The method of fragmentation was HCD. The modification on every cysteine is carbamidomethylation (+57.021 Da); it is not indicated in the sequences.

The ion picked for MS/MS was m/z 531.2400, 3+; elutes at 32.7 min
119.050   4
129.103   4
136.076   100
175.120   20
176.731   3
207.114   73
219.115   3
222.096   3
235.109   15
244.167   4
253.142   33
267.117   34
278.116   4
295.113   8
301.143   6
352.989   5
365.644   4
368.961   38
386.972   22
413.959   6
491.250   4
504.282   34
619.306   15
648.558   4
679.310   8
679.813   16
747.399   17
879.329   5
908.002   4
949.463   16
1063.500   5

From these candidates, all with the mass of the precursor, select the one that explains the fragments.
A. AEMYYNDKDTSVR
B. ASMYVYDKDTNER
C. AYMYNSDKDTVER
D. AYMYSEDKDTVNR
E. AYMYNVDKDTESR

Answer: C (AYMYNSDKDTVER). Matches among the b and y ions: 1 for A, 1 for B, 8 for C, 4 for D and 5 for E.

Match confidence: confident, 99%
Assigned peaks: 136.076 is imm(Y), 175.120 is y1, 207.114 is a2, 235.109 is b2, 267.117 is int. YM-CO, 278.116 is int. YN, 295.113 is int. YM, 504.282 is y4, 619.306 is y5, 679.310 is y11^2+, 747.399 is y6, 949.463 is y8, 1063.500 is y9